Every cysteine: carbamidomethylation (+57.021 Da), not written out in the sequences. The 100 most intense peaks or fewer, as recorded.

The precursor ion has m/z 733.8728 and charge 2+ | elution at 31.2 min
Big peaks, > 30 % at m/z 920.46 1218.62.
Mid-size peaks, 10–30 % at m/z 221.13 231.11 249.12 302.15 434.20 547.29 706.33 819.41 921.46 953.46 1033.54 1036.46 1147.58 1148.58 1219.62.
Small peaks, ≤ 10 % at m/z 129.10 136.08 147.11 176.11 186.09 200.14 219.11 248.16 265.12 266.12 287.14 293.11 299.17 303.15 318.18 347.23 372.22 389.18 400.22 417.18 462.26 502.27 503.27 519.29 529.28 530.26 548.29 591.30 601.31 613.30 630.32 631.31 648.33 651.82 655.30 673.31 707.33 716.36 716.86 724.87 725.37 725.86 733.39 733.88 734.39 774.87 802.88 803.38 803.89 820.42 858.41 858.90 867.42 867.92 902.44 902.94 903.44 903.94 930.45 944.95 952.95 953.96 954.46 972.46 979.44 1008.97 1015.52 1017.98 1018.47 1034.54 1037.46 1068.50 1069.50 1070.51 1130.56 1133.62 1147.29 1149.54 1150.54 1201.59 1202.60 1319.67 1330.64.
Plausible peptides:
- FTANITIDEDVTK (0.99)
Modifications: none; Mass error: +0.7 ppm; Share of listed intensity explained: 72%; Backbone bonds with an ion: 12 of 12; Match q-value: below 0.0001; Protein match: Protein YceI (yceI, A0A0D8FS63); Species: Ferrimicrobium acidiphilum; Residues whose order the peaks leave open: none
Assigned peaks:
| m/z | ion |
|---|---|
| 920.46 | y8 |
| 1218.62 | y11 |
| 921.46 | y8 isotope |
| 1147.58 | y10 |
| 819.41 | y7 |
| 1033.54 | y9 |
| 706.33 | y6 |
| 1219.62 | y11 isotope |
| 221.13 | a2 |
| 249.12 | b2 |
| 434.20 | b4 |
| 231.11 | b2-H2O |
| 302.15 | b3-H2O |
| 547.29 | b5 |
| 1148.58 | y10 isotope |
| 725.37 | p-NH3++ |
| 733.88 | p++ |
| 530.26 | b5-NH3 |
| 820.42 | y7 isotope |
| 1034.54 | y9 isotope |
| 591.30 | y5 |
| 519.29 | a5 |
| 1319.67 | y12 |
| 724.87 | p-H2O++ |
| 707.33 | y6 isotope |
| 400.22 | internal TANI |
| 248.16 | y2 |
| 417.18 | b4-NH3 |
| 186.09 | internal AN |
| 902.44 | y8-H2O |
| 462.26 | y4 |
| 725.86 | p-NH3++ isotope |
| 1130.56 | y10-NH3 |
| 631.31 | b6-NH3 |
| 903.44 | y8-H2O isotope |
| 529.28 | b5-H2O |
| 548.29 | b5 isotope |
| 287.14 | internal TAN |
| 129.10 | y1-H2O |
| 651.82 | y12-NH3++ |
| 648.33 | b6 |
| 347.23 | y3 |
| 630.32 | b6-H2O |
| 601.31 | y11-NH3++ |
| 1015.52 | y9-H2O |
| 299.17 | internal ANI |
| 303.15 | b3-H2O isotope |
| 147.11 | y1 |

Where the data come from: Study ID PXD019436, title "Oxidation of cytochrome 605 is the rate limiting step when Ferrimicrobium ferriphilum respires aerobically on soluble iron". The sample was obtained from Ferrimicrobium acidiphilum DSM 19497. Sample conditions: strain: DSM 19497; material: cells. The protein sample was treated with trypsin for digestion. Recorded with HCD fragmentation (instrument: Orbitrap Fusion).